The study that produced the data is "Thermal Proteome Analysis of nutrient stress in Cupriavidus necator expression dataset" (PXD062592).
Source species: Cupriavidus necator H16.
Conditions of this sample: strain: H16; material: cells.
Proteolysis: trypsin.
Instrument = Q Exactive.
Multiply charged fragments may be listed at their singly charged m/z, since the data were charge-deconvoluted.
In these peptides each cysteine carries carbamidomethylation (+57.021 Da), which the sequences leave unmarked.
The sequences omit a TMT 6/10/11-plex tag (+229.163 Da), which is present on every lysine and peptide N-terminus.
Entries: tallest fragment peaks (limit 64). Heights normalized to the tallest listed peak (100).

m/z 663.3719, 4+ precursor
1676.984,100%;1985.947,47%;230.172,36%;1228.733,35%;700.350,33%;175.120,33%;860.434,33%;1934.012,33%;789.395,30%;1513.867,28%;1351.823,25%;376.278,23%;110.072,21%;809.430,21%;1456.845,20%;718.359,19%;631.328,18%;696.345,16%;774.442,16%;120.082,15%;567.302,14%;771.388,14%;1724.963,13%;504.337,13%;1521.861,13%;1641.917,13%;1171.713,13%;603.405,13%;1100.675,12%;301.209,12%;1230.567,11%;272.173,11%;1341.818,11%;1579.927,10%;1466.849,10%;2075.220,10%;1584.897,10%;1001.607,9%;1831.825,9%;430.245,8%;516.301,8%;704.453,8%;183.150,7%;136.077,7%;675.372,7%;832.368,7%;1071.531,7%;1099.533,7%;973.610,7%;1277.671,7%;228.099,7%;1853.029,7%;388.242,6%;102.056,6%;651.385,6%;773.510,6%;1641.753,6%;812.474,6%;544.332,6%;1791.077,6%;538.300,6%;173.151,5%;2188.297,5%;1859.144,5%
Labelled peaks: y1 +R = 175.120, y2 +P = 272.173, y5 +SAH = 567.302, y6 +E = 696.345, y7 +L = 809.430, b2 +KW = 773.510, b4 +PM = 1001.607, b5 +V = 1100.675, b6 +A = 1171.713, b7 +G = 1228.733, b8 +I = 1341.818, b9 +D = 1456.845, b10 +G = 1513.867, b11 +A = 1584.897, b12 +G = 1641.917, b13-H2O = 1724.963, a4 = 973.610, Imm-E = 102.056, Imm-H = 110.072, whole tag = 230.172
Best match: KWPMVAGIDGAGTVLESAHPR
How sure: firm, 99%
Molecular formula: C113[13C]8H194N30[15N]2O32S | Calculated mass: 2649.4467 Da | Mass error: +4.5 ppm | Explained intensity: 34% | Bonds covered: 15 of 20 | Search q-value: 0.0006 | Protein match: Alcohol dehydrogenase (H16_A3330, Q0K6H2) | Location: 59-79 | Protein's organism: Cupriavidus necator | Observed mass: 2649.458 Da | Stretches of unproven order: K1-W2, P3-M4, T13-V14, S17-H19
Probably mixed in: ASQDSAALPLDKETLLTVYR [z=4] - b2 = 388.242, b3 = 516.301, y4 = 538.300, b4 = 631.328, y5 = 651.385, b5 = 718.359, b6 = 789.395, b7 = 860.434, y9 = 1351.823, y10 = 1466.849, y11 = 1579.927, y12 = 1676.984